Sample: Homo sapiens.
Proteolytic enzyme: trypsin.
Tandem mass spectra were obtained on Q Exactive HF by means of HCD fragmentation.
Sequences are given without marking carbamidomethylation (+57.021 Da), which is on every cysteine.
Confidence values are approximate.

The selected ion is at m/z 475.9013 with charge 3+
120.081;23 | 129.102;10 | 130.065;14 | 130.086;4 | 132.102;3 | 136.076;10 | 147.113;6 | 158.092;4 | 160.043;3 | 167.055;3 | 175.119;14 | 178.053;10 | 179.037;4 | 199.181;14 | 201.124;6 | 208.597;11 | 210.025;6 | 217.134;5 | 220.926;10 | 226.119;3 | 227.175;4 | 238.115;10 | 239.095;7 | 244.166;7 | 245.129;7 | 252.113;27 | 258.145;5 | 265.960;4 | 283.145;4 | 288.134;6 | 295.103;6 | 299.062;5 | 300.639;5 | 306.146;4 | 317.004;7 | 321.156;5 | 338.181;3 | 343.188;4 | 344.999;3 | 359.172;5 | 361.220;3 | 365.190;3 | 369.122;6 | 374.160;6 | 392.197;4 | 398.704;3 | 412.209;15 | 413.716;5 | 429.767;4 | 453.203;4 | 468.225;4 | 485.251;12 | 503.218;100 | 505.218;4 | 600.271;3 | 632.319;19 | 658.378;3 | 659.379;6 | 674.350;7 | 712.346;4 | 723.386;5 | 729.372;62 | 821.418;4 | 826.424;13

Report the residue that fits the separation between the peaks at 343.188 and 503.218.
Peak-to-peak difference 160.030; matches cysteine (C) with carbamidomethylation, residue mass 160.031.

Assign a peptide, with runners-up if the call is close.
RWCPPPFFYR
Confidence: near certain, 99%
Other possibilities: none close

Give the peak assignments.
imm F 120.081
imm Y 136.076
y1-NH3 158.092
y1 175.119
int PF-CO 217.134
int PF 245.129
b3²⁺ 252.113
b4²⁺ 300.639
y2-NH3 321.156
y2 338.181
b2 343.188
y5²⁺ 365.190
int PFF 392.197
y6²⁺ 413.716
y3-NH3 468.225
y3 485.251
b3 503.218
b4 600.271
y4 632.319
y5-NH3 712.346
y5 729.372
y6 826.424

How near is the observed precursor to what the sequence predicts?
Expected m/z 475.9010; deviation +0.6 ppm.